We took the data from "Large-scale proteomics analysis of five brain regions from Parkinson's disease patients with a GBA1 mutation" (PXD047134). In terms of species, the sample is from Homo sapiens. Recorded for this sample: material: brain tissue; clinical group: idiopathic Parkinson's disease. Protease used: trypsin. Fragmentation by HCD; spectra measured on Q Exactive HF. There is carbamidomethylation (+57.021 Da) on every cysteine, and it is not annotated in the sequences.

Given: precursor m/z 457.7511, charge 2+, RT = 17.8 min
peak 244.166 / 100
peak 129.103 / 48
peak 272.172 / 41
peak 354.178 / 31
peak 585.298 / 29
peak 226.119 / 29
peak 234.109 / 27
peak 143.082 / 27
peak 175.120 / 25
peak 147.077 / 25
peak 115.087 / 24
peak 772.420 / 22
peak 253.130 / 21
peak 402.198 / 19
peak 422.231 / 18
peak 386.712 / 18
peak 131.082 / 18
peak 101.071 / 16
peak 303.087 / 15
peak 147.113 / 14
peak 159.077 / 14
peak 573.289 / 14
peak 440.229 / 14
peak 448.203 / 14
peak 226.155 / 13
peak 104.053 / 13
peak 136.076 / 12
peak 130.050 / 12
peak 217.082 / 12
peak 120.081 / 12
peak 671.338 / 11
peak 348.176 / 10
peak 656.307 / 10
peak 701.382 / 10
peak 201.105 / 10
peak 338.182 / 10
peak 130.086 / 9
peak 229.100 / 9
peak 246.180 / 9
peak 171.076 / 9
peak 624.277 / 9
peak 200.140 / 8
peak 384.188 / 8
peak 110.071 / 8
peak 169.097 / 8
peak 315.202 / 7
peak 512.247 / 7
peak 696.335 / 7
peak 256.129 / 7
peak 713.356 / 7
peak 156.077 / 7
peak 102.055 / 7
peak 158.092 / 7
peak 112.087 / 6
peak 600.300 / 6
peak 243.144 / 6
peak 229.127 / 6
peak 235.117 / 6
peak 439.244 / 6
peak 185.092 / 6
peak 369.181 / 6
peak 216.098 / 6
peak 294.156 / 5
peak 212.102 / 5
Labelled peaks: 147.113: y1 +K; 244.166: y2 +P; 315.202: y3 +A; 573.289: y5 +EE; 701.382: y6 +K; 772.420: y7 +A; 386.712: y7^2; 422.231: y8^2 +A; 143.082: b2 +AA; 600.300: b6; 671.338: b7 +A; 129.103: y1-H2O; 130.086: y1-NH3; 226.155: y2-H2O; 115.087: a2; 102.055: E immonium
Hits:
1) AAAKEEAPK (confidence 0.99)
Monoisotopic mass: 913.4869 Da
Explained intensity: 37%
Backbone bonds with an ion: 7 of 8
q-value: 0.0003
Protein match: Brain acid soluble protein 1 (BASP1, P80723)
Residues: 76-84
Peptide ends: one end was not made by the enzyme
Residues the ladder does not order: none